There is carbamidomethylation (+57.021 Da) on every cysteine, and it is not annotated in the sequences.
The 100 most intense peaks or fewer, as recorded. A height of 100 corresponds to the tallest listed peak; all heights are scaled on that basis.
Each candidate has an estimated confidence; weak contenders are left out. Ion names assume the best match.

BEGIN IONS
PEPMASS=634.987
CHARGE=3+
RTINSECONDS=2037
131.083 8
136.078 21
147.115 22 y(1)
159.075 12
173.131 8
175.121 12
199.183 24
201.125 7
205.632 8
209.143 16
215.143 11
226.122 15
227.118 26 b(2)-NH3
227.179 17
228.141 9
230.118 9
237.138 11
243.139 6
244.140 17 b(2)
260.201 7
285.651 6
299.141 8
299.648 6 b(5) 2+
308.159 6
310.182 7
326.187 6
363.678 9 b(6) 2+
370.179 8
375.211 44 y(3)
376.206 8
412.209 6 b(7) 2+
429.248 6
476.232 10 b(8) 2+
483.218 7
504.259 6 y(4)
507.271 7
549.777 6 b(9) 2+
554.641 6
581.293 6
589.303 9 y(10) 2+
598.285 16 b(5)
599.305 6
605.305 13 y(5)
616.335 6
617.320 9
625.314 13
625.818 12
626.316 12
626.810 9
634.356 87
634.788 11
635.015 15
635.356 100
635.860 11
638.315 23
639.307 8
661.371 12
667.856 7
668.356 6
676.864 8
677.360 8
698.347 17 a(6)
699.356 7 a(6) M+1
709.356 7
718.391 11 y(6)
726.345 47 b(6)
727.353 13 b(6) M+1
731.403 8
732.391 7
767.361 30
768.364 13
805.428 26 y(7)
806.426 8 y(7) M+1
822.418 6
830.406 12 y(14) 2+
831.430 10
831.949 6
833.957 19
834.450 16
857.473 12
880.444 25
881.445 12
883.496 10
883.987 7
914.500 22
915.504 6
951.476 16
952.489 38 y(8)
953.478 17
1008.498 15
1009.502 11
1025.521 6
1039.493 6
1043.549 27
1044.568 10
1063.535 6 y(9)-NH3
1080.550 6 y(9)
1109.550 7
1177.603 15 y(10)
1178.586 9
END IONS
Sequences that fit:
* SRPPCQPQFSLTEPMK (0.99)
Modifications: only the fixed ones; Chemical formula: C82H131N23O25S2; Cleavages seen: 11 of 15; Taxon: Homo sapiens

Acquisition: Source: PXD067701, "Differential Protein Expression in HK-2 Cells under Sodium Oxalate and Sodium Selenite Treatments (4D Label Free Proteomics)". Taxonomy: Homo sapiens. Experimental condition: strain: HK-2; material: cells. The enzyme used for digestion was trypsin. Precursors were fragmented using HCD; instrument: Q Exactive.